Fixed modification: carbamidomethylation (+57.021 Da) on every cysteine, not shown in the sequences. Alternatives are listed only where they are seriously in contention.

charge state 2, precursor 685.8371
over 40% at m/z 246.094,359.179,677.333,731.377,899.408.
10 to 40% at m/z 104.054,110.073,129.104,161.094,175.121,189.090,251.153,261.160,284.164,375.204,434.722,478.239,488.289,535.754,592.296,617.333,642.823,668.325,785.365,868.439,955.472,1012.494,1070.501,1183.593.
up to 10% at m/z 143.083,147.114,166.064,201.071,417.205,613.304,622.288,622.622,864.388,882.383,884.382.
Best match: MNIINGGSHADNK (99%)
PTMs: none; Molecular formula: C55H91N19O20S; Theoretical neutral mass: 1369.6408 Da; Explained intensity: 35%; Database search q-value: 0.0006; Protein: Enolase (eno, A0A2R7ZY60); Position in protein: 147-159; Species: Carnobacterium divergens
Ions assigned:
147.11	y1
261.16	y2
785.37	y8
899.41	y9
1012.49	y10
246.09	b2
359.18	b3
129.10	y1-H2O
882.38	y9-NH3
104.05	Imm-M
110.07	Imm-H

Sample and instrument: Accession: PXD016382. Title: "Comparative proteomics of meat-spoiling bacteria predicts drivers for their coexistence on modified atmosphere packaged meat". Recorded for this sample: material: bacterial cells; medium: meat simulation medium; time: exponential growth phase. Protease for the digest: trypsin. MS instrument: Q Exactive HF-X | fragmentation: HCD.